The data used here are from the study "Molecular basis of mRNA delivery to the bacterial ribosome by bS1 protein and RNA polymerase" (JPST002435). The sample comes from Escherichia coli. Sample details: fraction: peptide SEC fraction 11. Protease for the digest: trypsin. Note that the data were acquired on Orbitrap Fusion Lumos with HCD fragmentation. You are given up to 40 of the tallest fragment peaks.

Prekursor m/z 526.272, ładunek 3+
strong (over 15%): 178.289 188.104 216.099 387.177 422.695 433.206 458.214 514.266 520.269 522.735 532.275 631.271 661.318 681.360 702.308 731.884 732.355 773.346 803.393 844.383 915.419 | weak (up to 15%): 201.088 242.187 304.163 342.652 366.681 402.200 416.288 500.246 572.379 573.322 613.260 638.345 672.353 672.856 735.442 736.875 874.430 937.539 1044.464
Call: NTSEAHTTYGVIGVK
How sure: 99%
Next best: none
Mods: none | Elemental formula: C68H109N19O24 | Monoisotopic mass: 1575.7893 Da | Source protein: Small ribosomal subunit protein uS3 (rpsC, P0A7V5) | Organism: Escherichia coli | Order taken from the database: S3-E4, A5-H6, G10-V11, I12-K15
Assignments: 188.104 a2; 216.099 b2; 416.288 y4; 520.269 prec-H2O^3; 572.379 y6; 573.322 y11^2; 672.353 y13-H2O^2; 672.856 y13-H2O^2 M+1; 681.360 y13^2; 731.884 y14^2; 735.442 y7; 937.539 y9